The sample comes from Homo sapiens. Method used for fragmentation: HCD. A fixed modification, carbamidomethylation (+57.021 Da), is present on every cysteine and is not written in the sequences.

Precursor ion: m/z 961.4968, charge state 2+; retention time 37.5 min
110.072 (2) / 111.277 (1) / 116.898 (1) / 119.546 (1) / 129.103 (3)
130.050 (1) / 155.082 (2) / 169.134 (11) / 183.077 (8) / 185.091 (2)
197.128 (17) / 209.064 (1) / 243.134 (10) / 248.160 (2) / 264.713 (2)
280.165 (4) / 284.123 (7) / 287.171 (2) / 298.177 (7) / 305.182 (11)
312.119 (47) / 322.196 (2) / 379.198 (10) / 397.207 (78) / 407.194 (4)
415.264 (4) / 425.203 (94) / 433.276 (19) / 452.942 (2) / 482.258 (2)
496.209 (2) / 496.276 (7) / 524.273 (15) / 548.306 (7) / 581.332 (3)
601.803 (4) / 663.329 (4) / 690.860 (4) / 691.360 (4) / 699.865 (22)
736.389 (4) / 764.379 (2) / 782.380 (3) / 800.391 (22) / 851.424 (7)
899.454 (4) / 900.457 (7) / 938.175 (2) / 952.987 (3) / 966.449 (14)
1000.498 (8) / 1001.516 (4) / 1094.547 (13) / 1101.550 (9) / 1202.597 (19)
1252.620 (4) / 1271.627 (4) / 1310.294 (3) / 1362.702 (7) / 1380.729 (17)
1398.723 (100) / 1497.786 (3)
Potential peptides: {"(pyro)-QAEIVPVTTTVHDDKGTK": 0.99}
Mods: cyclisation to pyroglutamate on the N-terminus | Monoisotopic mass: 1920.9793 Da | Precursor error: -0.1 ppm | Intensity explained: 83% | Cleavages seen: 14 of 17 | Protein: 3-ketoacyl-CoA thiolase, peroxisomal (ACAA1, P09110) | Location: 220-237
Labelled peaks: 110.07 H immonium, 129.10 y(1)-H2O, 155.08 a(2), 169.13 int VP-CO, 183.08 b(2), 197.13 int VP, 243.13 int EI, 248.16 y(2), 280.17 int PVT-H2O, 284.12 a(3), 287.17 y(3)-H2O, 298.18 int PVT, 305.18 y(3), 312.12 b(3), 397.21 a(4), 407.19 b(4)-H2O, 415.26 y(4)-H2O, 425.20 b(4), 433.28 y(4), 496.28 a(5), 524.27 b(5), 548.31 y(5), 601.80 y(11)++, 663.33 y(6), 690.86 y(13)-H2O++, 691.36 y(13)-NH3++, 699.87 y(13)++, 782.38 y(7)-H2O, 800.39 y(7), 899.45 y(8), 952.99 precursor-NH3++, 1000.50 y(9), 1101.55 y(10), 1202.60 y(11), 1398.72 y(13), 1497.79 y(14)